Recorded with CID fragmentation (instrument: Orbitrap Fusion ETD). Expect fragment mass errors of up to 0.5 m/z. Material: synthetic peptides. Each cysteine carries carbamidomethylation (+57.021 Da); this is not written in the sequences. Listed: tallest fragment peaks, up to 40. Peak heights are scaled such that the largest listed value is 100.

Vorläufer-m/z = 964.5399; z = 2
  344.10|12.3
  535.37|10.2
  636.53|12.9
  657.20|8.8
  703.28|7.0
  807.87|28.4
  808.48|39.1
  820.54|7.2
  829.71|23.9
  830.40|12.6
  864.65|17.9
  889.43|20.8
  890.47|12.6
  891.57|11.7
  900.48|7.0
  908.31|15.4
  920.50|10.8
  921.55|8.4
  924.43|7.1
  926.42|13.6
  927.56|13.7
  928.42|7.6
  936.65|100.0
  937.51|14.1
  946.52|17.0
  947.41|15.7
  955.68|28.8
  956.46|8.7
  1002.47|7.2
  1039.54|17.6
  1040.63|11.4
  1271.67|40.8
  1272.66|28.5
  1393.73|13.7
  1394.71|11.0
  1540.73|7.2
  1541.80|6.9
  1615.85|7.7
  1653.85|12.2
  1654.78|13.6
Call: LSLPMDIRLPQEFLQK
Confidence: very strong
Mods: none; Formula: C88H146N22O24S; Calculated mass: 1927.0601 Da; Mass error: +2.7 ppm; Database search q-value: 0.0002
Explained peaks: 1271.67 [y10]; 955.68 [parent-H2O++]; 1272.66 [y10 isotope]; 807.87 [y13++]; 889.43 [y7]; 864.65 [y14++]; 1039.54 [b9]; 908.31 [y15++ or b8-H2O]; 1393.73 [b12]; 926.42 [b8]; 1654.78 [b14 isotope]; 636.53 [y10++]; 890.47 [y7 isotope]; 1653.85 [b14]; 1040.63 [b9 isotope]; 1394.71 [b12 isotope]; 535.37 [y4]; 657.20 [b6]; 1002.47 [y8]; 1540.73 [b13]; 1541.80 [b13 isotope]